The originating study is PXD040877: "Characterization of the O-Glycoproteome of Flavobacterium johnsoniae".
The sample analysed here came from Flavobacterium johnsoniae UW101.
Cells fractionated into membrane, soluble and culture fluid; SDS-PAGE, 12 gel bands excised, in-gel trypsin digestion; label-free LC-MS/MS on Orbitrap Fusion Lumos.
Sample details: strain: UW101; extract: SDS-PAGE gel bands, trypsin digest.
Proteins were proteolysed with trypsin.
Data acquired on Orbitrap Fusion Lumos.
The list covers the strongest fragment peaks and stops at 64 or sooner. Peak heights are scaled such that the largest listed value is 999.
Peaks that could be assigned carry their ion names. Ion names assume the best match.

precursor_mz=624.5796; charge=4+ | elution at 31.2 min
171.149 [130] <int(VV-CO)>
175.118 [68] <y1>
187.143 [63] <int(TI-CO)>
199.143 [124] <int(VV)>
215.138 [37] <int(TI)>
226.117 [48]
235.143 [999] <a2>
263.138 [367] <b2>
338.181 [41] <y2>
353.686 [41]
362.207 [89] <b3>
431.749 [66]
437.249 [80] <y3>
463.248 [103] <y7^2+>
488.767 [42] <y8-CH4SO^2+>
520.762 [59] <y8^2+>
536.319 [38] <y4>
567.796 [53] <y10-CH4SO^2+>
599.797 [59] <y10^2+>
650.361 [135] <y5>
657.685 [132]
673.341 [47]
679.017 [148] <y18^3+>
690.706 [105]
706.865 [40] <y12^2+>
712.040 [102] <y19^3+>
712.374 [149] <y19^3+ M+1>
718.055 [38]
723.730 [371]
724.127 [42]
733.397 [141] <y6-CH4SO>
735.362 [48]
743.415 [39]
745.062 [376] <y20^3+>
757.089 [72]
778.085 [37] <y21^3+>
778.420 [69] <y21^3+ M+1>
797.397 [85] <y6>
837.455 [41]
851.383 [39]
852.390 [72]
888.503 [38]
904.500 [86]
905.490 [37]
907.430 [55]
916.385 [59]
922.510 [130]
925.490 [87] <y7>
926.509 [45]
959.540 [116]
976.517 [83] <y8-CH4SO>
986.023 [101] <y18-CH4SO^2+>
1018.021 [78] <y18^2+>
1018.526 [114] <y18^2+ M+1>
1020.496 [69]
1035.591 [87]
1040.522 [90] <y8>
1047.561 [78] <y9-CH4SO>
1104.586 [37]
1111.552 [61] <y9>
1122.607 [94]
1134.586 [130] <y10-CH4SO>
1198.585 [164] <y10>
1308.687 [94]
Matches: {"YVVVPRPNSATISADKM[Oxidation]NVVYR": "99%"}
PTMs: oxidation on M17; Molecular formula: C110H179N31O33S; Precursor error: -4.4 ppm; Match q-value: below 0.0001; From protein: GldM (gldM, A5FIT0); Location: 317-338; Protein's organism: Flavobacterium johnsoniae; Stretches of unproven order: P5-A10, T11-I12